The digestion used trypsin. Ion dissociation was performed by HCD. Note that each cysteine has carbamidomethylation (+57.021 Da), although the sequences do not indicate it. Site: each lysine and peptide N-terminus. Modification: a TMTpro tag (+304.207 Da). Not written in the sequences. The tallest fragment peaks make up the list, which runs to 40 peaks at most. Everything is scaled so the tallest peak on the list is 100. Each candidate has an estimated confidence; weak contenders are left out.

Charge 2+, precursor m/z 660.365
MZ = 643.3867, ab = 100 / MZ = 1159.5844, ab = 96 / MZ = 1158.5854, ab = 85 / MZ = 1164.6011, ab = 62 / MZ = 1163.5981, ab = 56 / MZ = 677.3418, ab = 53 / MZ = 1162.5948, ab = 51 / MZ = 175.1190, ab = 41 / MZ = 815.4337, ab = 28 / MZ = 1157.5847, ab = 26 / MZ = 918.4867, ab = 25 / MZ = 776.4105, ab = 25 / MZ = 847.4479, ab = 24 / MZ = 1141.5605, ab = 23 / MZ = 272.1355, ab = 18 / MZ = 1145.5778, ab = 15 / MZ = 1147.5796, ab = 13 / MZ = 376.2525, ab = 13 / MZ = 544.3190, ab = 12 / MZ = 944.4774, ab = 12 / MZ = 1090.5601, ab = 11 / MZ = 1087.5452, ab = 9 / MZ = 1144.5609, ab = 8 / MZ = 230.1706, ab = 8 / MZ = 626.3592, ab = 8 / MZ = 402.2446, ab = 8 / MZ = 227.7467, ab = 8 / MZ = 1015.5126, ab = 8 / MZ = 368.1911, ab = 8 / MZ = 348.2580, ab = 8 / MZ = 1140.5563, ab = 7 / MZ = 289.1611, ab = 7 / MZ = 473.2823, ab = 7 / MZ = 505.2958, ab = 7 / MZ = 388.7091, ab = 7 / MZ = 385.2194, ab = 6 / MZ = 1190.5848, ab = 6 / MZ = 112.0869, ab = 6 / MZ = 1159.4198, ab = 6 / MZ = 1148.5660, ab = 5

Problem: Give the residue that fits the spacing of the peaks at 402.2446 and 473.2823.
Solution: The peaks are 71.0377 apart, matching alanine (A) with residue mass 71.0371.

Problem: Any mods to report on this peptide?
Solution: No, none.

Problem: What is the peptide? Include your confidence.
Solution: AEGDVAALNR - 0.99

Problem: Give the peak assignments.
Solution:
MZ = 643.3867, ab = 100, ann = y6 / MZ = 1159.5844, ab = 96, ann = ? / MZ = 1158.5854, ab = 85, ann = ? / MZ = 1164.6011, ab = 62, ann = ? / MZ = 1163.5981, ab = 56, ann = ? / MZ = 677.3418, ab = 53, ann = b4 / MZ = 1162.5948, ab = 51, ann = ? / MZ = 175.1190, ab = 41, ann = y1 / MZ = 815.4337, ab = 28, ann = y8 / MZ = 1157.5847, ab = 26, ann = ? / MZ = 918.4867, ab = 25, ann = b7 / MZ = 776.4105, ab = 25, ann = b5 / MZ = 847.4479, ab = 24, ann = b6 / MZ = 1141.5605, ab = 23, ann = ? / MZ = 272.1355, ab = 18, ann = y2-NH3 / MZ = 1145.5778, ab = 15, ann = ? / MZ = 1147.5796, ab = 13, ann = ? / MZ = 376.2525, ab = 13, ann = b1 / MZ = 544.3190, ab = 12, ann = y5 / MZ = 944.4774, ab = 12, ann = y9 / MZ = 1090.5601, ab = 11, ann = ? / MZ = 1087.5452, ab = 9, ann = ? / MZ = 1144.5609, ab = 8, ann = ? / MZ = 230.1706, ab = 8, ann = ? / MZ = 626.3592, ab = 8, ann = y6-NH3 / MZ = 402.2446, ab = 8, ann = y3 / MZ = 227.7467, ab = 8, ann = ? / MZ = 1015.5126, ab = 8, ann = ? / MZ = 368.1911, ab = 8, ann = ? / MZ = 348.2580, ab = 8, ann = a1 / MZ = 1140.5563, ab = 7, ann = ? / MZ = 289.1611, ab = 7, ann = y2 / MZ = 473.2823, ab = 7, ann = y4 / MZ = 505.2958, ab = 7, ann = b2 / MZ = 388.7091, ab = 7, ann = ? / MZ = 385.2194, ab = 6, ann = y3-NH3 / MZ = 1190.5848, ab = 6, ann = ? / MZ = 112.0869, ab = 6, ann = imm(R-NH3) / MZ = 1159.4198, ab = 6, ann = ? / MZ = 1148.5660, ab = 5, ann = ?

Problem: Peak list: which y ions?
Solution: y1, y2, y3, y4, y5, y6, y8 and y9.

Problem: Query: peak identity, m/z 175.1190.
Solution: The ion observed at m/z 175.1190 is y1. It represents the last residue (R), charge 1+.

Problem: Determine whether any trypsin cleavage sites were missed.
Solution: Zero missed sites.

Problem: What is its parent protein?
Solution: Tropomyosin alpha-4 chain (TPM4, P67936), residues 45 to 54.